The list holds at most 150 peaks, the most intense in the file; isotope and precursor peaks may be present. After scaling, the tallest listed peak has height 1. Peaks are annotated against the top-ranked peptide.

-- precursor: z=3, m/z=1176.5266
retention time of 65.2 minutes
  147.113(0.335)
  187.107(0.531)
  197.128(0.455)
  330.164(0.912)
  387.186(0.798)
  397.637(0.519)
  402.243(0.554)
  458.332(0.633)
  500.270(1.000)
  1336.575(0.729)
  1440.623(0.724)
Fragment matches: 147.113 -> y1, 458.332 -> y4, 330.164 -> b3, 500.270 -> b5, 1440.623 -> b13, 197.128 -> b2-H2O, 387.186 -> TDVA internal
Best candidate: LTDVAIEDSGEYM[+15.9949]C[+57.0215]EAQNEAGSDHC[+57.0215]TGIVIVK
Probability correct: 60%
Other possibilities: something else (40%)

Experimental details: Species sampled: Mus musculus. Recorded for this sample: material: soleus muscle fiber sarcoplasm, laser-microdissected; extract: tryptic digest. Protease for the digest: trypsin. The mass spectrometer used for acquisition was Q Exactive.